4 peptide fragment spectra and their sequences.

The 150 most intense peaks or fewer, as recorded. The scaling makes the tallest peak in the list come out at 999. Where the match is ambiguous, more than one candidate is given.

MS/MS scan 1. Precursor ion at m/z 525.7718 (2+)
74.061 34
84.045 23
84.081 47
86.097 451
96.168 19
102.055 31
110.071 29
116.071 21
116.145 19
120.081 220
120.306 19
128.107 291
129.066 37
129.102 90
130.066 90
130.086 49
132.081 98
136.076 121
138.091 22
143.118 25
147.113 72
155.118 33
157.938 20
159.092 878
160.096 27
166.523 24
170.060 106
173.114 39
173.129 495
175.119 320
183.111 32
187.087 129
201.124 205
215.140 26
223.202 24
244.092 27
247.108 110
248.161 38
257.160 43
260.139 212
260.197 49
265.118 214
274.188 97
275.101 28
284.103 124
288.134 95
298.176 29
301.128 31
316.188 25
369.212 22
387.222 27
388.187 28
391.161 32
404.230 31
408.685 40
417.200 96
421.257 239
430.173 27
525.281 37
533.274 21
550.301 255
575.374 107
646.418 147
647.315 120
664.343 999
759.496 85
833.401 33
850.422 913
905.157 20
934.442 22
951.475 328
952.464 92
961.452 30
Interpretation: VTWNEFVR (0.99)
Elemental formula: C49H71N13O13
Monoisotopic mass: 1049.5294 Da
Precursor mass error: -0.4 ppm
Intensity explained: 65%
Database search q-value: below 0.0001
Species: Verticillium dahliae
Peaks accounted for: y1 = 175.12, y2 = 274.19, y3 = 421.26, y4 = 550.30, y5 = 664.34, y6 = 850.42, y7 = 951.48, b2 = 201.12, y2-NH3 = 257.16, y3-NH3 = 404.23, y4-NH3 = 533.27, y5-NH3 = 647.32, y6-NH3 = 833.40, y6-NH3(2+) = 417.20, y7-NH3 = 934.44, b2-H2O = 183.11, a2 = 173.13, internal NE = 244.09, internal TW-CO = 260.14, internal TW = 288.13, internal WN = 301.13, internal NEF = 391.16, internal WNE = 430.17, immonium T = 74.06, immonium E-H2O = 84.05, immonium E = 102.06, immonium F = 120.08, immonium W = 159.09, immonium W iso1 = 160.10

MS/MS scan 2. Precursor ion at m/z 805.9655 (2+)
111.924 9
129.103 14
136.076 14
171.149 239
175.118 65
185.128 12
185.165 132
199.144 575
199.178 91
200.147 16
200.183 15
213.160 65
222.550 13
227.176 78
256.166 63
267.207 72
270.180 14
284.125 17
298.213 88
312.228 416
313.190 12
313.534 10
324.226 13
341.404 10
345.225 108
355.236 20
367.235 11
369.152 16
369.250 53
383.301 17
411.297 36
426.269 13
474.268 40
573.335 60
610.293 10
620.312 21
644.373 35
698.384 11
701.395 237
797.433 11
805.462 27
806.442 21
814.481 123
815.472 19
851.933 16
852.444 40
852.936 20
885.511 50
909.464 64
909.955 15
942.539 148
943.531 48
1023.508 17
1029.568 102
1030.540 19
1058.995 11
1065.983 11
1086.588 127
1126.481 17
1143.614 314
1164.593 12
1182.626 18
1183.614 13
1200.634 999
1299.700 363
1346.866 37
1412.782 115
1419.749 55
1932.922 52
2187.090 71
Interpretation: VVIVGGGSGALGAVEGLR (0.99)
Elemental formula: C70H123N21O22
Monoisotopic mass: 1609.9152 Da
Precursor mass error: +0.8 ppm
Intensity explained: 79%
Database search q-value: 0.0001
Peaks accounted for: y1 = 175.12, y3 = 345.23, y4 = 474.27, y5 = 573.34, y6 = 644.37, y7 = 701.40, y8 = 814.48, y9 = 885.51, y10 = 942.54, y11 = 1029.57, y12 = 1086.59, y13 = 1143.61, y14 = 1200.63, y15 = 1299.70, y16 = 1412.78, b2 = 199.14, b3 = 312.23, b4 = 411.30, y14-H2O = 1182.63, y14-NH3 = 1183.61, y16-NH3(2+) = 698.38, a2 = 171.15, a4 = 383.30, internal AL = 185.13, internal VI-CO = 185.17, internal VI = 213.16, internal IVG = 270.18, internal VIVG = 369.25, b2 iso1 = 200.15

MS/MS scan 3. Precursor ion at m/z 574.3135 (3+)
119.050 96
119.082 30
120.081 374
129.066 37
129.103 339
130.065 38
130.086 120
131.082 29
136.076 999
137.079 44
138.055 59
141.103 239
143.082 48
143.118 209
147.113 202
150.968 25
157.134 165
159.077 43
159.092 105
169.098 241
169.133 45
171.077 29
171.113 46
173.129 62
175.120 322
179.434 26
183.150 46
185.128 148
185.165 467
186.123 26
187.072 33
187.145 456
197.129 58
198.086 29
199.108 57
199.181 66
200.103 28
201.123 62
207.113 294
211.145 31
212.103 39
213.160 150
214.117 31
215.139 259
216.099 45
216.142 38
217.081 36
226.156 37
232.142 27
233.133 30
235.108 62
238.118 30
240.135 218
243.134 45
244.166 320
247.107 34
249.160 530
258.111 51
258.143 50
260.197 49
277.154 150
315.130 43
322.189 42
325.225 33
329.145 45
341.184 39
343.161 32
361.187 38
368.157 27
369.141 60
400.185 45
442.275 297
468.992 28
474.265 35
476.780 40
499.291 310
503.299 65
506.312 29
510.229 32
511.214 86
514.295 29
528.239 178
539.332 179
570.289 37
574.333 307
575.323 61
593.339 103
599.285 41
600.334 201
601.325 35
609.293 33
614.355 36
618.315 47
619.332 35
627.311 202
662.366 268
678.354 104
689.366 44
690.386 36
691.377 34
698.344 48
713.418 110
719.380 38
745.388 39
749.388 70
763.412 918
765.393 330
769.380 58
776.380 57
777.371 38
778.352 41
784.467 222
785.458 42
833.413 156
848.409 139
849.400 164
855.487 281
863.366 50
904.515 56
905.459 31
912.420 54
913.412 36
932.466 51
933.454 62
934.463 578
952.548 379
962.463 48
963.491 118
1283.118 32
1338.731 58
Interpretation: QDAAAAVAAPAAITPSAPK (0.99)
Elemental formula: C75H125N21O25
Monoisotopic mass: 1719.9155 Da
Precursor mass error: +1.8 ppm
Intensity explained: 25%
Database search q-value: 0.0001
Peaks accounted for: y1 = 147.11, y2 = 244.17, y5 = 499.29, y6 = 600.33, y7 = 713.42, y8 = 784.47, y9 = 855.49, y10 = 952.55, y10(2+) = 476.78, b3 = 315.13, b6 = 528.24, b7 = 627.31, b8 = 698.34, b9 = 769.38, y1-H2O = 129.10, y1-NH3 = 130.09, y2-H2O = 226.16, y11-H2O(2+) = 503.30, b4-H2O = 368.16, b4-NH3 = 369.14, b6-H2O = 510.23, b6-NH3 = 511.21, b7-H2O = 609.29, b10-NH3 = 849.40, a2 = 216.10, internal AAA = 214.12, internal AAP = 240.14, internal DAA = 258.11, internal DAAA = 329.15

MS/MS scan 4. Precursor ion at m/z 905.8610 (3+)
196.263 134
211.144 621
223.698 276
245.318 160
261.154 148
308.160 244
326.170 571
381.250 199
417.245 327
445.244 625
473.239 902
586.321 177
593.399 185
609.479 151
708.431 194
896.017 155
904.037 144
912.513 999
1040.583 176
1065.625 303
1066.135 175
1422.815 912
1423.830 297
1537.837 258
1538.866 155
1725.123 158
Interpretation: (pyro)-QTIFLPLIGLVDPATLKPGDLIGVNK (0.90)
Elemental formula: C128H211N29O35
Monoisotopic mass: 2714.5622 Da
Precursor mass error: -0.4 ppm
Intensity explained: 80%
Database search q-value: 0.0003
Species: Verticillium dahliae
Peaks accounted for: y2 = 261.15, y4 = 417.25, y9 = 912.51, y14 = 1422.82, y15 = 1537.84, y21(2+) = 1065.63, b3 = 326.17, b4 = 473.24, b5 = 586.32, b3-H2O = 308.16, a4 = 445.24, internal LP = 211.14, internal PLIG = 381.25, internal PLIGLV = 593.40, y21(2+) iso1 = 1066.14, y14 iso1 = 1423.83

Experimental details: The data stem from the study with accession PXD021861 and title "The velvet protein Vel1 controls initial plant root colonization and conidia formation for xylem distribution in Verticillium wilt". The biological source of the sample is Verticillium dahliae JR2. Protease for the digest: trypsin. MS used: Q Exactive HF. Note that fragments of known charge are reported as if singly charged.